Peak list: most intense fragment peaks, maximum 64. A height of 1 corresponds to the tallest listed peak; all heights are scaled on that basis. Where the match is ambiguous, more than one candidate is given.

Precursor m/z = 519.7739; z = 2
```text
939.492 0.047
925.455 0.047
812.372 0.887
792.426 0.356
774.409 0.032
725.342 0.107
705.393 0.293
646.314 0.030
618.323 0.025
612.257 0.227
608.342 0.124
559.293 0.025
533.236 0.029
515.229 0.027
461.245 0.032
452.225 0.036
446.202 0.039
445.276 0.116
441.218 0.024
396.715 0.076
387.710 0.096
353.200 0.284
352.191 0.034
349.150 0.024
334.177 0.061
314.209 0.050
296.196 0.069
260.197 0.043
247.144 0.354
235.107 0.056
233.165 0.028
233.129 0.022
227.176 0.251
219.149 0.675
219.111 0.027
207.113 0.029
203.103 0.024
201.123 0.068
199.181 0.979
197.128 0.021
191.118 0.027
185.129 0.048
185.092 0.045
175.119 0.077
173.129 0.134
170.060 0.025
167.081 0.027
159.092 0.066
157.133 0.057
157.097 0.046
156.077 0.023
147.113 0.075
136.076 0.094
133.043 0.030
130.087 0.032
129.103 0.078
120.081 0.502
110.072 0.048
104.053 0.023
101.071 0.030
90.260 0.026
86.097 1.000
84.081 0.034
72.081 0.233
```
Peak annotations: 175.119 y1 | 452.225 y3 | 612.257 y4 | 725.342 y5 | 812.372 y6 | 925.455 y7 | 227.176 b2 | 314.209 b3 | 296.196 b3-H2O | 199.181 a2 | 173.129 internal IS-CO | 201.123 internal IS | 86.097 imm(L/I) | 133.043 imm(C(cam)) | 136.076 imm(Y)
Candidate peptides:
- LISIC[Carbamidomethyl]NYR - firm
Mods: carbamidomethylation on C5
Elemental formula: C45H75N13O13S
Monoisotopic mass: 1037.5328 Da
Share of listed intensity explained: 47%
Backbone bonds with an ion: 6 of 7
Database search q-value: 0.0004
Protein match: Juvenile hormone esterase binding protein (PSYICH_LOCUS15304, A0A9P0DBW0)
Location: 228-235
Taxon: Psylliodes chrysocephalus
Observed mass: 1037.533 Da
Order not fixed by the main ion series: N6-Y7
Another precursor seems to contribute: VFSPYGQLK, charge 2, m/z 519.78; its peaks: 147.113 y1 | 247.144 b2 | 260.197 y2 | 334.177 b3 | 445.276 y4 | 608.342 y5 | 705.393 y6 | 792.426 y7 | 939.492 y8

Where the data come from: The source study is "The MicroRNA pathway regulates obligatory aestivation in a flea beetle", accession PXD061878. Sample origin: Psylliodes chrysocephalus. The sample: material: whole body, adult females (pool of 4). Proteolysis: trypsin. The peptide ions were fragmented by HCD; the mass spectrometer was Q Exactive.